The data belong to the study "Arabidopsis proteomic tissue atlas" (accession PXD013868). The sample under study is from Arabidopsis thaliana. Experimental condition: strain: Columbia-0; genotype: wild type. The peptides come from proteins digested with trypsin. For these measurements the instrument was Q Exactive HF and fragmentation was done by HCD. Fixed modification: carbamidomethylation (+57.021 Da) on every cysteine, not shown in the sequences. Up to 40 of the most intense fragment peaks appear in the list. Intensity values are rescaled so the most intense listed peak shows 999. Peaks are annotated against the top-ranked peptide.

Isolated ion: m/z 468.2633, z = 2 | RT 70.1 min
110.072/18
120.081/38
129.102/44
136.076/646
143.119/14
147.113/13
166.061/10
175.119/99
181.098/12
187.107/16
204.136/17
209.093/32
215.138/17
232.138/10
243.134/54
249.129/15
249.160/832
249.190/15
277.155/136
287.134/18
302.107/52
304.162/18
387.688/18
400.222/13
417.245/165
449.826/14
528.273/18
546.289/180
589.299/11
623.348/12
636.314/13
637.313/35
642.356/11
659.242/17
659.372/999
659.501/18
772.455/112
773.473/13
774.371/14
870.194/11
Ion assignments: {"175.12": "y1 +R", "304.16": "y2 +E", "417.25": "y3 +L", "546.29": "y4 +E", "659.37": "y5 +L", "772.46": "y6 +I", "277.16": "b2 +YI", "287.13": "y2-NH3", "400.22": "y3-NH3", "528.27": "y4-H2O", "249.16": "a2", "215.14": "int LE-CO", "243.13": "int LE", "136.08": "imm Y"}
Proposed peptides:
* YILELER | firm
Calculated mass: 934.5124 Da
Error: -0.4 ppm
Neutral mass: 934.512 Da
Order taken from the database: none